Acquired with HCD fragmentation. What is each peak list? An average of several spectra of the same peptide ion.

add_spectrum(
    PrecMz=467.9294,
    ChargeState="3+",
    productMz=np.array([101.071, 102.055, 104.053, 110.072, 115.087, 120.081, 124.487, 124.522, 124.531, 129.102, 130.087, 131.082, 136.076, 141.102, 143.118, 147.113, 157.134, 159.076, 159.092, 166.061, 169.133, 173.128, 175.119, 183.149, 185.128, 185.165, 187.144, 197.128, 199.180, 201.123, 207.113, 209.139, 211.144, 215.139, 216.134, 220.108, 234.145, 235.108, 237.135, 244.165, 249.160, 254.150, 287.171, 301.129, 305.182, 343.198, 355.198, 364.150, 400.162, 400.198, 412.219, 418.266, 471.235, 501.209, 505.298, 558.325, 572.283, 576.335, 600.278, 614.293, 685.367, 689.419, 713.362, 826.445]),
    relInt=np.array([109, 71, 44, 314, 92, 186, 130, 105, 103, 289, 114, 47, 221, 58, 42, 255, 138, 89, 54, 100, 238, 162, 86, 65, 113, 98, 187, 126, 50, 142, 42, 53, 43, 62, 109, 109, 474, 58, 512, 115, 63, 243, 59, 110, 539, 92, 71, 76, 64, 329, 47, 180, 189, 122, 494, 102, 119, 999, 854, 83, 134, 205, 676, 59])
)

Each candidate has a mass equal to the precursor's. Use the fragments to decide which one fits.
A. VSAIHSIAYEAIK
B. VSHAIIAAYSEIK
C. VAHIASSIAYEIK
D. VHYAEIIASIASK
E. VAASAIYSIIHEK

Option D: VHYAEIIASIASK. Ion matches (b and y): 1 for A, 1 for B, 2 for C, 13 for D and 2 for E.

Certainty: near certain, 99%
Explained peaks:
mz,ion
102.06,immonium E
110.07,immonium H
129.10,y1-H2O
130.09,y1-NH3
131.08,int. AS-CO
136.08,immonium Y
147.11,y1
157.13,int. IA-CO
159.08,int. AS
185.13,int. IA
201.12,y4-NH3^2
207.11,int. YA-CO
209.14,a2
216.13,y2-H2O
234.15,y2
235.11,int. YA
237.14,b2
287.17,y3-H2O
301.13,int. HY
305.18,y3
343.20,int. ASIA
364.15,int. YAE
400.20,b3
418.27,y4
471.24,b4
501.21,int. HYAE
505.30,y5
558.33,y6-H2O
572.28,a5
576.34,y6
600.28,b5
685.37,a6
689.42,y7
713.36,b6
826.45,b7